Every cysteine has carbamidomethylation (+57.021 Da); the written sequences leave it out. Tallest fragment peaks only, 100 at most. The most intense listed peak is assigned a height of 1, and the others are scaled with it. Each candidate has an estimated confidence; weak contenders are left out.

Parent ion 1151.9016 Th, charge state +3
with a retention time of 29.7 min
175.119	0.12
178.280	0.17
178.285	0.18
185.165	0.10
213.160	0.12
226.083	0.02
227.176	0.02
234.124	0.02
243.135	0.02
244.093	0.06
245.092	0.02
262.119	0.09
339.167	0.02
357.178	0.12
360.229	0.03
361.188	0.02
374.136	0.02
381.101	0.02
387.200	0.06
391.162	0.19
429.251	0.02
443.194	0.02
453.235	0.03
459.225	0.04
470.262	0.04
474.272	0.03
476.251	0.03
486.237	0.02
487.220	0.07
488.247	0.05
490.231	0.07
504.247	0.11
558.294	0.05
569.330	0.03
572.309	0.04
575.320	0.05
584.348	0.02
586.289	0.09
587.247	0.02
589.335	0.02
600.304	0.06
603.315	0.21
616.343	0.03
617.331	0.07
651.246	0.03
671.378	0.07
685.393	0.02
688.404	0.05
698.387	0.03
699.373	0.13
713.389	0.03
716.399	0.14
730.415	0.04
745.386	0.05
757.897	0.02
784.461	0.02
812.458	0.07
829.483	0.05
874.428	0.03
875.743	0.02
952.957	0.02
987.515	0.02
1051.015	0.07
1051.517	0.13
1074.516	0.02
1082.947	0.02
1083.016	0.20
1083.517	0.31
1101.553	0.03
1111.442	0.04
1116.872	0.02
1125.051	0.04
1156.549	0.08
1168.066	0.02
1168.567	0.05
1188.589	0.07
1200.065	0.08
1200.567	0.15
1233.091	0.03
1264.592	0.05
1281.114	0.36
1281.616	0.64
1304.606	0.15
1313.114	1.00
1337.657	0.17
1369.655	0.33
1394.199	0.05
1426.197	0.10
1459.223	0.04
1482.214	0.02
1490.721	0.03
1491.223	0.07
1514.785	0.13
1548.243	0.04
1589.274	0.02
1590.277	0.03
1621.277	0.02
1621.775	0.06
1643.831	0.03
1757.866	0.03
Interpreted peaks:
mz,ion
175.119,y(1)
387.200,y(3)
488.247,y(4)
616.343,y(5)
745.386,y(6)
874.428,y(7)
987.515,y(8)
1101.553,y(9)
1188.589,y(10)
1514.785,y(13)
757.897,y(13)^2+
1643.831,y(14)
1757.866,y(15)
952.957,y(16)^2+
1083.016,y(18)^2+
1156.549,y(19)^2+
1200.065,y(20)^2+
1264.592,y(21)^2+
1313.114,y(22)^2+
1369.655,y(23)^2+
1426.197,y(24)^2+
1490.721,y(25)^2+
1621.277,y(27)^2+
213.160,b(2)
360.229,b(3)
474.272,b(4)
603.315,b(5)
716.399,b(6)
829.483,b(7)
1051.015,y(18)-CH4SO^2+
1281.114,y(22)-CH4SO^2+
1304.606,y(22)-NH3^2+
1337.657,y(23)-CH4SO^2+
1394.199,y(24)-CH4SO^2+
1482.214,y(25)-NH3^2+
1589.274,y(27)-CH4SO^2+
586.289,b(5)-NH3
698.387,b(6)-H2O
699.373,b(6)-NH3
812.458,b(7)-NH3
1125.051,b(19)-NH3^2+
1168.066,b(20)-H2O^2+
1168.567,b(20)-NH3^2+
185.165,a(2)
575.320,a(5)
688.404,a(6)
226.083,NE-H2O internal
227.176,IL internal
234.124,FN-CO internal
243.135,EI internal
244.093,NE internal
262.119,FN internal
339.167,NEI-H2O internal
357.178,NEI internal
361.188,VFN internal
391.162,FNE internal
470.262,NEIL internal
490.231,VFNE internal
504.247,FNEI internal
651.246,PYM(ox)NE internal
1051.517,y(18)-CH4SO^2+ iso1
1083.517,y(18)^2+ iso1
1200.567,y(20)^2+ iso1
1281.616,y(22)-CH4SO^2+ iso1
1491.223,y(25)^2+ iso1
1621.775,y(27)^2+ iso1
Leading candidate: LVFNEILPESFPYM(ox)NEPTKSNIEEKTPDR
Chance of being right: 0.99
Other possibilities: -
PTMs: oxidation on M14
Explained intensity: 83%
Bond coverage: 23 of 28
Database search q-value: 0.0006
Observed mass: 3452.683 Da
Order not fixed by the main ion series: L1-V2, P12-Y13, P17-K19, P27-D28

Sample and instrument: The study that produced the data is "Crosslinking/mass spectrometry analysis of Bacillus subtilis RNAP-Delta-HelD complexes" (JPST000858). The sample: organism: Bacillus subtilis; material: purified RNA polymerase complex; genotype: RNAP from helD and rpoE (delta) deletion strain; treatment: delta and HelD added; extract: SEC-enriched crosslinked peptides; fraction: SEC fraction 5. Peptides were generated by digestion with trypsin. Source instrument: Orbitrap Fusion Lumos.